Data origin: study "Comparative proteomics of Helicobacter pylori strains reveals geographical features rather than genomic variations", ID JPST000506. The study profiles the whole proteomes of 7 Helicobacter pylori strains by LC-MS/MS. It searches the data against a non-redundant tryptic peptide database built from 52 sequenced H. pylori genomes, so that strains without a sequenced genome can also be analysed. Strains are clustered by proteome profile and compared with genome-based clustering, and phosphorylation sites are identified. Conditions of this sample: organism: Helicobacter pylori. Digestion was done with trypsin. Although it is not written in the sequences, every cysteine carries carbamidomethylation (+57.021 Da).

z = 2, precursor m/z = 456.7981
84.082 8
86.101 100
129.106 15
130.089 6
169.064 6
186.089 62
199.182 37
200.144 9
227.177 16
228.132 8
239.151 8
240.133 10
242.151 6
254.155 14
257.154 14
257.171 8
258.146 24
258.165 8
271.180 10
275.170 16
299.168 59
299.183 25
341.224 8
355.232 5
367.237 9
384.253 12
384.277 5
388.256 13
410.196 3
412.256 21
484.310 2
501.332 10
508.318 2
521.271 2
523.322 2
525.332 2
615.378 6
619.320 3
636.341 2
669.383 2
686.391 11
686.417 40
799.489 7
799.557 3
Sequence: IIANIIQK
Estimated confidence: 65%
Lower-ranked matches: IIANLIQK (prob. 35%)
These differ only by I and L, which have the same mass.
Peak assignments under the best match: 199.182 = a2+, 227.177 = b2+, 258.146 = y2-NH3+, 275.170 = y2+, 299.168 = internal IAN, 355.232 = internal IIQ, 388.256 = y3+, 412.256 = b4+, 484.310 = y4-NH3+, 501.332 = y4+, 508.318 = b5-NH3+, 525.332 = b5+, 615.378 = y5+, 669.383 = y6-NH3+, 686.417 = y6+, 799.489 = y7+